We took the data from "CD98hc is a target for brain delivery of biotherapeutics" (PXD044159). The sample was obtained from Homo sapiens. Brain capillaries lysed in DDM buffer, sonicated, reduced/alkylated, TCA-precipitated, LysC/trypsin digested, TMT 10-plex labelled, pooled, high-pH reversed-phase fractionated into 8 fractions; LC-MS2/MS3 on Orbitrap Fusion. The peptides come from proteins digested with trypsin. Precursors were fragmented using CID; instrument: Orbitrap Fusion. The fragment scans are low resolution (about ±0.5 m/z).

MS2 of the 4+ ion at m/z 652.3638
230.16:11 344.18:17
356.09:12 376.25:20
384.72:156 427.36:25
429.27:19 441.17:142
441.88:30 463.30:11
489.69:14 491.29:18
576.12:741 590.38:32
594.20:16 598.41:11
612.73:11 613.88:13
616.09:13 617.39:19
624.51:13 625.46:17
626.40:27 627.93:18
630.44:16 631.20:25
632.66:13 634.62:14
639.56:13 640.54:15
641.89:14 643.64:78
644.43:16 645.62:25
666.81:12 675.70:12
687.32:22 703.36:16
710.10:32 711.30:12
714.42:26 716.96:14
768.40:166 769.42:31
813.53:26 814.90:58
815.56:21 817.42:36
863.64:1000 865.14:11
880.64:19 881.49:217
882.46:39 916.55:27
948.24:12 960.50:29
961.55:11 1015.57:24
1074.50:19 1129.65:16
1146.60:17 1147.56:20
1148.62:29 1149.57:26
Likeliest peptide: [TMT6plex]-QAPGQGLPPVAPILNAHQPSTQR
Confidence in the match: high
PTMs: a TMT 6/10/11-plex tag on the N-terminus; Protein: Integrin alpha-7 (ITGA7, Q13683); Location: 649-671; Species: Homo sapiens; Measured neutral mass: 2605.426 Da; Order taken from the database: Q1-G6, P9-A16, H17-R23
Peak annotations: 863.64 y16++, 576.12 y16+++, 881.49 b7, 768.40 b6, 384.72 b6++, 441.17 b7++, 814.90 y15++, 882.46 b7 isotope, 769.42 b6 isotope, 960.50 b8-H2O, 427.36 y7++, 961.55 b8-H2O isotope